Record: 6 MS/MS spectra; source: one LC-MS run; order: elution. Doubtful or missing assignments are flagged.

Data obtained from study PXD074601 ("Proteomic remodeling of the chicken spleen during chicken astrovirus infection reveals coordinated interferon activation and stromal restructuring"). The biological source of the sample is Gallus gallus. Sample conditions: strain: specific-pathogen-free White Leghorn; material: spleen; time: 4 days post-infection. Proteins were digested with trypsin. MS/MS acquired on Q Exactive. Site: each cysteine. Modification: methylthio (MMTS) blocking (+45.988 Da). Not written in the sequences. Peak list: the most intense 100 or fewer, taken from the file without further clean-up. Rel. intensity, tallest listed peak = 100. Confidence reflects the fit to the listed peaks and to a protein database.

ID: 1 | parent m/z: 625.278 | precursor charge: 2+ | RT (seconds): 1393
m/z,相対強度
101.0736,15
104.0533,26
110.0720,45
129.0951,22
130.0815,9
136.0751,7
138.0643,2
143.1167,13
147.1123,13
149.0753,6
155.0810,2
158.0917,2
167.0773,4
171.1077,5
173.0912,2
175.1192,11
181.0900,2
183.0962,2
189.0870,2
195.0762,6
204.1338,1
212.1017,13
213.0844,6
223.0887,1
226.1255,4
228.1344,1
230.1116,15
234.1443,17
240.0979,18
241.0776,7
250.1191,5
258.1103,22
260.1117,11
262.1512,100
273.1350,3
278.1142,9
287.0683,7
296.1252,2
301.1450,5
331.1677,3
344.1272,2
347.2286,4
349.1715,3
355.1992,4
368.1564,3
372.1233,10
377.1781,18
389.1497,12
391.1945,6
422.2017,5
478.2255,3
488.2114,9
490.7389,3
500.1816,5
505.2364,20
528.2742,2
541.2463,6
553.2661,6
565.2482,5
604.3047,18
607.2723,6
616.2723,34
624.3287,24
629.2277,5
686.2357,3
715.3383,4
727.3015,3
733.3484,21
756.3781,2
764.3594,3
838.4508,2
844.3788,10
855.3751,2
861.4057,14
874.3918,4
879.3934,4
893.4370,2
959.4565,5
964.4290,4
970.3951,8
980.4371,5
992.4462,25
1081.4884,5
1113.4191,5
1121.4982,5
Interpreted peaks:
y1+ +R	175.1192
y2+ +S	262.1512
y3+ +N(+0.98)	377.1781
y4+ +Q	505.2364
y5+ +V	604.3047
y6+ +E	733.3484
y7+ +Q	861.4057
y8+ +M	992.4462
y9+ +E	1121.4982
b2+ +QE	258.1103
b3+ +M	389.1497
y1-NH3+	158.0917
y4-NH3+	488.2114
y6-H2O+	715.3383
y7-NH3+	844.3788
y7-H2O++	422.2017
b2-H2O+	240.0979
b3-NH3+	372.1233
b4-NH3+	500.1816
b5-NH3+	629.2277
b6-H2O+	727.3015
b7-H2O+	855.3751
b8-H2O+	970.3951
a2+	230.1116
parent-H2O++	616.2723
internal-VQ	228.1344
imm(M)	104.0533
Candidate sequences:
#1 QEMQEVQN(+0.98)SR [99%]
Monoisotopic mass: 1248.5405 Da
Backbone bonds with an ion: 9 of 9
Protein match: Heteroous nuclear ribonucleoprotein A2/B1 (HNRNPA2B1, Q5ZME1)

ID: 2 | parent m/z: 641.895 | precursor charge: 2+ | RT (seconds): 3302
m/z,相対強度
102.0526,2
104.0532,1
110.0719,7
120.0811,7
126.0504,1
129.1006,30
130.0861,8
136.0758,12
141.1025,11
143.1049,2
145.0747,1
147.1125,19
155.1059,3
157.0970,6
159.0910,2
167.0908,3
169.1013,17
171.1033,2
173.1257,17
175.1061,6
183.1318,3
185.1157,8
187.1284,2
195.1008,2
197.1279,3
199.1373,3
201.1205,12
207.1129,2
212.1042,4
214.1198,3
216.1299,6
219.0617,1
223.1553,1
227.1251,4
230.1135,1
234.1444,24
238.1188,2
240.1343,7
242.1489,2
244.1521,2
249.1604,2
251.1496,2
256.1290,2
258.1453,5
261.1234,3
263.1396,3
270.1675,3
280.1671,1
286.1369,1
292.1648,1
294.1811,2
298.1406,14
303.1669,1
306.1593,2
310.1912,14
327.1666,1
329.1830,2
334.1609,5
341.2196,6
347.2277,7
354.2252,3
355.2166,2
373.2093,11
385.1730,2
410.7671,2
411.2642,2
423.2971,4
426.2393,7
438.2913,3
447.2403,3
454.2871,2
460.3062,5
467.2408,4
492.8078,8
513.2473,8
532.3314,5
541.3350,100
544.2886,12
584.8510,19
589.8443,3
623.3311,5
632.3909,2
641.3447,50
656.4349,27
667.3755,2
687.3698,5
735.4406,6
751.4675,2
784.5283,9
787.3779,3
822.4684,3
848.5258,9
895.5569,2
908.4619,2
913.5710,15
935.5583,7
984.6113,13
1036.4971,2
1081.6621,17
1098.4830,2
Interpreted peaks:
y1+ +K	147.1125
y2+ +S	234.1444
y3+ +L	347.2277
y4+ +L	460.3062
y6+ +PV	656.4349
y7+ +K	784.5283
y8+ +E	913.5710
y9+ +A	984.6113
y9++	492.8078
y10+ +P	1081.6621
y10++	541.3350
y11++ +S	584.8510
b2+ +LS	201.1205
b8+	822.4684
b9+ +L	935.5583
y1-H2O+	129.1006
y1-NH3+	130.0861
y8-H2O+	895.5569
y10-H2O++	532.3314
b3-H2O+	280.1671
a2+	173.1257
parent-H2O++	632.3909
internal-PV	197.1279
internal-SPA-H2O	238.1188
internal-EK-H2O	240.1343
internal-SPA	256.1290
internal-EK	258.1453
internal-PAE	298.1406
internal-AEK	329.1830
internal-SPAE	385.1730
internal-PVLL	423.2971
Candidate sequences:
#1 LSPAEKPVLLSK via the M+1 peak [99%]
Monoisotopic mass: 1280.7704 Da
Backbone bonds with an ion: 10 of 11

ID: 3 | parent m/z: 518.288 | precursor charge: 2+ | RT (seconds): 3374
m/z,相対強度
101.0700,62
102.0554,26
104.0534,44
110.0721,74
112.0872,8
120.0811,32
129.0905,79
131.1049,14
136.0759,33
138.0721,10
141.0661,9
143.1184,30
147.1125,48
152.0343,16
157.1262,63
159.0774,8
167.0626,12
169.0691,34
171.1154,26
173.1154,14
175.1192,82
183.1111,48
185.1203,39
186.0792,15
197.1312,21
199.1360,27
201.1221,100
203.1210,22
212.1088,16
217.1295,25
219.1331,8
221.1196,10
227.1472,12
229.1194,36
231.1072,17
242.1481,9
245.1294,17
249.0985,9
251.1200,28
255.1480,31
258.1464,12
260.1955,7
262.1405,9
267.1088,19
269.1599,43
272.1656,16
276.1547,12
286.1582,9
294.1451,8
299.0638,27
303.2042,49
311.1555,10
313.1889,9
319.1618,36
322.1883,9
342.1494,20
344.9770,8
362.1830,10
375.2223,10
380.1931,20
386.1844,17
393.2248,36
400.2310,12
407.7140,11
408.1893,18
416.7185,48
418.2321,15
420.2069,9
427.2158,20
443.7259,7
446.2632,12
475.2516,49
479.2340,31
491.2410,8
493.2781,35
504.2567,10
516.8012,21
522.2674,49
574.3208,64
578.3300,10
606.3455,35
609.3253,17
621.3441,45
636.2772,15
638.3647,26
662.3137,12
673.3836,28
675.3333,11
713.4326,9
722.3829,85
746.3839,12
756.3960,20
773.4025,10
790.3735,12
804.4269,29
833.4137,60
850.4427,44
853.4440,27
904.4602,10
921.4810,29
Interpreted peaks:
y1+ +R	175.1192
y2+ +F	322.1883
y3+ +A	393.2248
y4+ +E	522.2674
y6+ +TV	722.3829
y7+ +Q	850.4427
y8+ +A	921.4810
b3+ +LAQ	313.1889
y4-H2O+	504.2567
y7-NH3+	833.4137
y7-H2O++	416.7185
y8-NH3+	904.4602
imm(Q)	101.0700
imm(E)	102.0554
imm(R-NH3)	112.0872
imm(F)	120.0811
Candidate sequences:
#1 LAQTVEAFR via the M+1 peak [99%]
Monoisotopic mass: 1033.5556 Da
Backbone bonds with an ion: 7 of 8

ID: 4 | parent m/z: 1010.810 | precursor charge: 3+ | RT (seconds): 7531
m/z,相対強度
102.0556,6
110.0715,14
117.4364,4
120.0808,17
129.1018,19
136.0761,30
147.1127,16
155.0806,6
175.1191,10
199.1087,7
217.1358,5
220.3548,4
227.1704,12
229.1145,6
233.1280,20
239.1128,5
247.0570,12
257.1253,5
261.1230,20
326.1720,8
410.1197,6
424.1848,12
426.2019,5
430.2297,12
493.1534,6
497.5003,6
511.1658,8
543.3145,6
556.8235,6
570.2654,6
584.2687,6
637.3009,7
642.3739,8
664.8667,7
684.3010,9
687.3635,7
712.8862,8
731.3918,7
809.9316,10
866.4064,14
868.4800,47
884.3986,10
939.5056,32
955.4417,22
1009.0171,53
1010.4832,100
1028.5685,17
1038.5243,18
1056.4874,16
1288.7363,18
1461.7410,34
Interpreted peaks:
y1+ +K	147.1127
y4+ +GPE	430.2297
y5+ +L	543.3145
y6+ +V	642.3739
y8+ +PE	868.4800
y9+ +A	939.5056
y13+	1461.7410
y13++	731.3918
b6+	684.3010
b8+ +SL	884.3986
b9+ +A	955.4417
b10+ +T	1056.4874
y1-H2O+	129.1018
b8-H2O+	866.4064
a1+	102.0556
internal-GP	155.0806
internal-TP	199.1087
internal-PY-CO	233.1280
internal-TH	239.1128
internal-PC	247.0570
internal-PY	261.1230
internal-PEV	326.1720
internal-PCY	410.1197
internal-PYY	424.1848
internal-YYV	426.2019
internal-TPCY	511.1658
imm(H)	110.0715
imm(Y)	136.0761
Candidate sequences:
#1 ETTTHNSLATPCYTPYYVAPEVLGPEK via the M+3 peak [90%]
Monoisotopic mass: 3026.4042 Da
Backbone bonds with an ion: 11 of 26
Protein match: non-specific serine/threonine protein kinase (MAPKAPK2, F1NCY7)

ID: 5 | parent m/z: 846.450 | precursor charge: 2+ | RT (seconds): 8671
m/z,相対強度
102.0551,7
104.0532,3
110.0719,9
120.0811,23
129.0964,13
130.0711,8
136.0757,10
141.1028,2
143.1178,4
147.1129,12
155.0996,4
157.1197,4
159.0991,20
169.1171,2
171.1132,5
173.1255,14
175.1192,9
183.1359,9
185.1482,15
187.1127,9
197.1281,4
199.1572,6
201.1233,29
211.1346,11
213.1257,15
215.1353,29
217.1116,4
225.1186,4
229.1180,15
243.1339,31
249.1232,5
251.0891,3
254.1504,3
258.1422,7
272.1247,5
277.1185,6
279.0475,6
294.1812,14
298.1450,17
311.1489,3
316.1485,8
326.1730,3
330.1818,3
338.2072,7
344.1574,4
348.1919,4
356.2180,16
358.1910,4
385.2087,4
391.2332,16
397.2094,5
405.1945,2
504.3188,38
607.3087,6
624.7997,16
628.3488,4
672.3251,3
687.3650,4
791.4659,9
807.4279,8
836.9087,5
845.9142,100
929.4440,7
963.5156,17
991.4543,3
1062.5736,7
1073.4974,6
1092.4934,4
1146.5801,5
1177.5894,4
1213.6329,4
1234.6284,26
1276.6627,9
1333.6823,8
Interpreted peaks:
y1+ +K	147.1129
y2+ +F	294.1812
y4+ +PL	504.3188
y7+ +SSI	791.4659
b2+ +DI	229.1180
b3+ +S	316.1485
b4-H2O+	397.2094
a2+	201.1233
internal-SSIP	385.2087
imm(E)	102.0551
imm(F)	120.0811
Candidate sequences:
#1 DISVEENLSSIPLFK via the M+1 peak [99%]
Monoisotopic mass: 1689.8825 Da
Backbone bonds with an ion: 6 of 14

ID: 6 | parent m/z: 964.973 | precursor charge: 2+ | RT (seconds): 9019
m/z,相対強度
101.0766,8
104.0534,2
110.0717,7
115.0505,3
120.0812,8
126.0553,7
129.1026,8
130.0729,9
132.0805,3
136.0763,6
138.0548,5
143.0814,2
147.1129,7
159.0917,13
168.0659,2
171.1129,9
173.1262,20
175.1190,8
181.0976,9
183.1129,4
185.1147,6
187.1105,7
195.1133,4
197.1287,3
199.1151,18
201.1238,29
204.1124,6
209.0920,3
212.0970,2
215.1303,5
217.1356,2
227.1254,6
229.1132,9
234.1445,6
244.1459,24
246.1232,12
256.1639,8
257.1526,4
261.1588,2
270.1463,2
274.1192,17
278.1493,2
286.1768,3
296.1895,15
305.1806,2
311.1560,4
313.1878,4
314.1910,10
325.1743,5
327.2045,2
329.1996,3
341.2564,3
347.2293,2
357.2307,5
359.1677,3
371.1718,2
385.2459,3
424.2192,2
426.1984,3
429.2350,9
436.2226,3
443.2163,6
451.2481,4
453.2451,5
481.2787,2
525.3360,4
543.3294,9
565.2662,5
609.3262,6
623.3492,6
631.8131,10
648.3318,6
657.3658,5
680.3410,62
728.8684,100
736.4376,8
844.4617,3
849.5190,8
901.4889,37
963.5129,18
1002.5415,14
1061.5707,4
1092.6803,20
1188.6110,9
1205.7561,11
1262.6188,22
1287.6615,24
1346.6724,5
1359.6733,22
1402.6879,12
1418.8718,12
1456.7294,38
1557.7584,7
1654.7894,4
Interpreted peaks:
y1+ +R	175.1190
y11+	1262.6188
y11++	631.8131
y12+ +P	1359.6733
y12++	680.3410
y13+ +P	1456.7294
y13++	728.8684
b2+ +SW	274.1192
b3+ +P	371.1718
a2+	246.1232
imm(W)	159.0917
Candidate sequences:
#1 SWPTPPPSLCEASQLLR via the M+1 peak [75%]